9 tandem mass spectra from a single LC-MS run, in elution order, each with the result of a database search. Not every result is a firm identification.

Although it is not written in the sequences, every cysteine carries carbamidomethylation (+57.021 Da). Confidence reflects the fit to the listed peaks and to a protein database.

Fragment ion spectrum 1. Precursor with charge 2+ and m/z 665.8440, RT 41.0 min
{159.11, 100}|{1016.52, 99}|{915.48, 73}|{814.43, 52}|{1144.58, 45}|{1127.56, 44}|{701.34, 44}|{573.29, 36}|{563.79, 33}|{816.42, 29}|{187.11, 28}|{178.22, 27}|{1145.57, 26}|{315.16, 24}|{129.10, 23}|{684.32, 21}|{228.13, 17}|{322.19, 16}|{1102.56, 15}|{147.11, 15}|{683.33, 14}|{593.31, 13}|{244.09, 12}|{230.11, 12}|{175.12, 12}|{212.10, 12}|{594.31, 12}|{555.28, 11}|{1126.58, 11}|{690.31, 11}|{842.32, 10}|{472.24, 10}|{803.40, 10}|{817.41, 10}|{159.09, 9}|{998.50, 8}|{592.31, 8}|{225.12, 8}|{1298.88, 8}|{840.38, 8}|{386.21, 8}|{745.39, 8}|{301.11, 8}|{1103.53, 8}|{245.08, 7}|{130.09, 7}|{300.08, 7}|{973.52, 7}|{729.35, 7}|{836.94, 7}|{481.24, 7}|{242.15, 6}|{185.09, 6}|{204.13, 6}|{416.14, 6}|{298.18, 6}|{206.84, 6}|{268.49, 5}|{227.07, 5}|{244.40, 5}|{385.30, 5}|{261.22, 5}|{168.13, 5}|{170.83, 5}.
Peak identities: 159.11 (a2) | 1016.52 (y9) | 915.48 (y8) | 814.43 (y7) | 1144.58 (y10) | 1127.56 (y10-NH3) | 701.34 (y6) | 573.29 (y5) | 563.79 (y10-H2O++) | 187.11 (b2) | 315.16 (b3) | 129.10 (y1-H2O) | 684.32 (y6-NH3) | 228.13 (internal-VQ) | 147.11 (y1) | 683.33 (y6-H2O) | 230.11 (internal-QT) | 212.10 (internal-QT-H2O) | 555.28 (y5-H2O) | 472.24 (y4) | 998.50 (y9-H2O) | 130.09 (y1-NH3) | 242.15 (internal-LQ) | 227.07 (internal-D[-18.0106]E)
ID: SVQTTLQTD[-18.0106]EVK - 0.75 or SVQTTLQTDE[-18.0106]VK - 0.10
The doubt is over which residue is modified.

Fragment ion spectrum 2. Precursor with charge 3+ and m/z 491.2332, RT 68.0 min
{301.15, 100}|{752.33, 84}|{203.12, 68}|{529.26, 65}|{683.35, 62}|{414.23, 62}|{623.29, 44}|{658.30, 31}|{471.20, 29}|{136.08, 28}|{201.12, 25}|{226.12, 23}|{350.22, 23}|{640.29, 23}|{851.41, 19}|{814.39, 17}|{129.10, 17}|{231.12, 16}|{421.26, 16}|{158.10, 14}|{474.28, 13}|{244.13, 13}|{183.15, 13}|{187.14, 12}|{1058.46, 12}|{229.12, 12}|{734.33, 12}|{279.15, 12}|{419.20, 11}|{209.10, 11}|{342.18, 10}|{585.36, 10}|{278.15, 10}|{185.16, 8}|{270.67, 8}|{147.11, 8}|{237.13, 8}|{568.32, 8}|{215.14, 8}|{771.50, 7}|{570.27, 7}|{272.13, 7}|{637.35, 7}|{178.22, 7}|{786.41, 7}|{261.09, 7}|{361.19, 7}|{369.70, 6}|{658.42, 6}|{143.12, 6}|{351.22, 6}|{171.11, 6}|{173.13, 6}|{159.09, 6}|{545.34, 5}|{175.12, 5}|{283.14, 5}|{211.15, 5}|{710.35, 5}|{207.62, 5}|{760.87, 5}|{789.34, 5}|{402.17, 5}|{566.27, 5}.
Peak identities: 301.15 (y3) | 529.26 (y5) | 683.35 (b6) | 414.23 (y4) | 658.30 (y6) | 471.20 (internal-HAFD) | 201.12 (internal-DL-CO) | 226.12 (y2-H2O) | 350.22 (b3) | 640.29 (y6-H2O) | 814.39 (b7) | 129.10 (y1-H2O) | 421.26 (b4) | 244.13 (y2) | 1058.46 (b9) | 229.12 (internal-DL) | 209.10 (internal-HA) | 342.18 (b6++) | 185.16 (a2) | 147.11 (y1) | 237.13 (internal-VH) | 568.32 (b5) | 261.09 (internal-ME) | 143.12 (internal-LG-CO) | 171.11 (internal-LG) | 283.14 (y3-H2O) | 207.62 (y4++) | 789.34 (y7)
ID: IVHAFDMEDLGD[-18.0106]K - 0.90

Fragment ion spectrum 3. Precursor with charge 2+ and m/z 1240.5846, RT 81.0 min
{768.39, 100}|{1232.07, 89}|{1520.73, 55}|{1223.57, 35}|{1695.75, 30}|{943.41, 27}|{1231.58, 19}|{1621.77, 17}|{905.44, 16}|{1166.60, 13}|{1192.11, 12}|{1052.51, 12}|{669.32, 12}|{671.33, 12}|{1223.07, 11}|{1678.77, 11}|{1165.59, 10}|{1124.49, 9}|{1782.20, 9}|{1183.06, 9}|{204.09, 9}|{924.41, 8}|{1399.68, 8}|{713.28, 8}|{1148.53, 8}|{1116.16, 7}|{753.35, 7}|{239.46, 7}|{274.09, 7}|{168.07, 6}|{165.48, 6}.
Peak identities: 768.39 (y8) | 1232.07 (prec-NH3++) | 1520.73 (y14) | 1695.75 (b16-NH3) | 943.41 (b10-NH3) | 1231.58 (prec-H2O++) | 1621.77 (y15) | 905.44 (y9) | 1166.60 (y11 isotope) | 1052.51 (y10) | 671.33 (y7) | 1165.59 (y11) | 713.28 (b8-H2O) | 753.35 (internal-PEELFH)
ID: QGGASQSDKTPEELFHPLGAD[-18.0106]SQV - 0.30 or QGGASQSDKTPEELFHPLGADS[-18.0106]QV - 0.05
The doubt is over which residue is modified.

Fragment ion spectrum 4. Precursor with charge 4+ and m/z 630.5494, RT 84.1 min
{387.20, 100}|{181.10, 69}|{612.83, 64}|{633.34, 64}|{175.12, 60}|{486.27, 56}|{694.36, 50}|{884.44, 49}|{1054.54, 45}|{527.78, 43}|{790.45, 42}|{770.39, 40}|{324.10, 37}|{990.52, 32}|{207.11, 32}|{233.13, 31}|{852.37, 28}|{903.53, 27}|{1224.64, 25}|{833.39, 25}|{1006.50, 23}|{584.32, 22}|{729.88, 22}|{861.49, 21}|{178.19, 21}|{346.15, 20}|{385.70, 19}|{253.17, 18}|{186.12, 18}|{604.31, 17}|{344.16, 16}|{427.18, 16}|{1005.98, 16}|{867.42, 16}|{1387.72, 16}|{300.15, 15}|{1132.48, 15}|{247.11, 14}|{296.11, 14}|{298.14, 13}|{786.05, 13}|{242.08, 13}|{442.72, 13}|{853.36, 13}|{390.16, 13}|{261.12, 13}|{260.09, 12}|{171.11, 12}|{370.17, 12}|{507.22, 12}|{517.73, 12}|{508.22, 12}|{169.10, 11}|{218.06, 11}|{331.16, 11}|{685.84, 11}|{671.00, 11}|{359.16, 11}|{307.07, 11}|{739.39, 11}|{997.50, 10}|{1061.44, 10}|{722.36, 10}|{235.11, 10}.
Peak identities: 387.20 (y3) | 612.83 (y11++) | 633.34 (y5) | 175.12 (y1) | 486.27 (y4) | 694.36 (y12++) | 884.44 (y7) | 1054.54 (y9) | 527.78 (y9++) | 770.39 (y6) | 324.10 (b2) | 207.11 (internal-YA-CO) | 233.13 (internal-PY-CO) | 1224.64 (y11) | 584.32 (y10++) | 729.88 (y13++) | 385.70 (y6++) | 186.12 (internal-GK) | 604.31 (y11-NH3++) | 1005.98 (y17++) | 867.42 (y7-NH3) | 1387.72 (y12) | 1132.48 (b9) | 296.11 (a2) | 786.05 (y20+++) | 442.72 (y7++) | 390.16 (internal-PYT[+27.9949]) | 261.12 (internal-PY) | 171.11 (internal-GL) | 370.17 (y3-NH3) | 218.06 (internal-CG) | 685.84 (y12-NH3++) | 671.00 (y17+++) | 1061.44 (b8) | 235.11 (internal-YA)
ID: YCGKPYT[+27.9949]YAYGLGLNHFVPDR - 0.60

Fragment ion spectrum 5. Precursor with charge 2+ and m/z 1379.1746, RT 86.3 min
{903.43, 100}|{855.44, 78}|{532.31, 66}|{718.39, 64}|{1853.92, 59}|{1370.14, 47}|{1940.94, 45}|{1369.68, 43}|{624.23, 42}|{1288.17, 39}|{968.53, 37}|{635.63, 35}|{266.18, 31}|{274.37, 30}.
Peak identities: 903.43 (b8) | 855.44 (y7) | 532.31 (y5) | 718.39 (y6) | 1853.92 (y17) | 1370.14 (prec-NH3++) | 1940.94 (y18) | 1369.68 (prec-H2O++) | 968.53 (y8)
ID: VDVYTTHSPAGTSVQNMLHWSQAVK isolated at M+1 - 0.90

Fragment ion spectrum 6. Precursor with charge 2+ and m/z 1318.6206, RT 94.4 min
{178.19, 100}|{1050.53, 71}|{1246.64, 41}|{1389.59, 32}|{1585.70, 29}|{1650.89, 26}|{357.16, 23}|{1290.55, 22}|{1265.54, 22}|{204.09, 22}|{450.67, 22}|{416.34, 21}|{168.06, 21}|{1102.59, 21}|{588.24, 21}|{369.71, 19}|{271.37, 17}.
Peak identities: 1050.53 (y10) | 1246.64 (y12) | 1389.59 (b13) | 1585.70 (b15)
ID: TNVSYSAAHEDDVPVPGMAISFEAK isolated at M+1 - 0.60

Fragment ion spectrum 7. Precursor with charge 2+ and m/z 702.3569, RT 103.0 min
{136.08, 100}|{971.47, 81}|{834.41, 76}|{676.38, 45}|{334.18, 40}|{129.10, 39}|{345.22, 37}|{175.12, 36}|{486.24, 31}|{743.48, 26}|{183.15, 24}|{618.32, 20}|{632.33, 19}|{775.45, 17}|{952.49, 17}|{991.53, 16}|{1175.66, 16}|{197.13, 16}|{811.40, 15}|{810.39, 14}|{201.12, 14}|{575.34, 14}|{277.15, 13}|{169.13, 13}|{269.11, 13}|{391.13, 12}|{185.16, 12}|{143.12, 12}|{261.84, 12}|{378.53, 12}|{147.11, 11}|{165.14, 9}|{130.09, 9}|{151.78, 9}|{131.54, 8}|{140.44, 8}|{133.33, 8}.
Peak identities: 136.08 (Y immonium) | 971.47 (y9) | 834.41 (y8) | 334.18 (b3) | 345.22 (y3) | 175.12 (y1) | 486.24 (y9++) | 632.33 (y6) | 269.11 (internal-HM) | 143.12 (a2)
ID: GLYVHMATADGLR - 0.99

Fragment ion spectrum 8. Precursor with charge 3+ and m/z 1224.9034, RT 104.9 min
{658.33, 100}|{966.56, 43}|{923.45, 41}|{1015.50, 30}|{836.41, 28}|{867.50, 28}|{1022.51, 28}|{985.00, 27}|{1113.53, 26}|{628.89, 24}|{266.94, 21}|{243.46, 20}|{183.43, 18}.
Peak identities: 658.33 (b6) | 923.45 (y8) | 836.41 (y7) | 1022.51 (y9)
ID: GRMEAIPCVVGDEEVWTSDVQYQVSPFNHGHK isolated at M+1 - 0.60

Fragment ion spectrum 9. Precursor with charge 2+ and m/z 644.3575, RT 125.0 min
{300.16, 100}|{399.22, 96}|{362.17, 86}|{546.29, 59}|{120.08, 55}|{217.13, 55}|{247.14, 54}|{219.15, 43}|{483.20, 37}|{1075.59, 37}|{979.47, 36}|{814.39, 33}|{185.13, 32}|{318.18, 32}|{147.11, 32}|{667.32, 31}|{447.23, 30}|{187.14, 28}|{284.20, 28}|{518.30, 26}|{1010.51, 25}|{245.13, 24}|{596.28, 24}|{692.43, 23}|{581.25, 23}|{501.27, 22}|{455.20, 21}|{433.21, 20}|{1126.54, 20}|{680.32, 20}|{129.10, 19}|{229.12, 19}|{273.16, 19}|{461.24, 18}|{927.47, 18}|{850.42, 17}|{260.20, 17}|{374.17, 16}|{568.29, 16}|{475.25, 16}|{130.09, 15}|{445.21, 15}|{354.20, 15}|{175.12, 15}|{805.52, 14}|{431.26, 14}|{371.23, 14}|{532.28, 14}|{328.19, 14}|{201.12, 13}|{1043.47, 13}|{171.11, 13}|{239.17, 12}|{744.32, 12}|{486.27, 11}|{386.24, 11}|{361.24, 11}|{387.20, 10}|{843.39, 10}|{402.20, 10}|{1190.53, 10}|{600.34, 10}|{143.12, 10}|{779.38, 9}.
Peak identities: 120.08 (F immonium) | 483.20 (b4) | 814.39 (b7) | 147.11 (y1) | 667.32 (b6) | 1010.51 (b9-H2O) | 596.28 (b5) | 692.43 (y6) | 455.20 (a4) | 129.10 (y1-H2O) | 927.47 (b8) | 260.20 (y2) | 568.29 (a5) | 130.09 (y1-NH3) | 805.52 (y7) | 361.24 (y3)
ID: EFS[-18.0106]HIAFLTIK - 0.55 or E[-18.0106]FSHIAFLTIK - 0.35
The doubt is over which residue is modified.

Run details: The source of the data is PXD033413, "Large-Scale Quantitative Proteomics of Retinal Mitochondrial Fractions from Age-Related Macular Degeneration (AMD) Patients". The sample was sourced from Homo sapiens. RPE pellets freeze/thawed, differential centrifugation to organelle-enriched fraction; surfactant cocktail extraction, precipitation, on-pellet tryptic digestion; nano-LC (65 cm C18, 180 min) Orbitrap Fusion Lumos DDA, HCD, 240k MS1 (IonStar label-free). Sample details: material: retinal pigment epithelium, organelle-enriched fraction; clinical group: early AMD (Minnesota Grading System stage 2). Digested with trypsin. The peptides were measured on Orbitrap Fusion Lumos.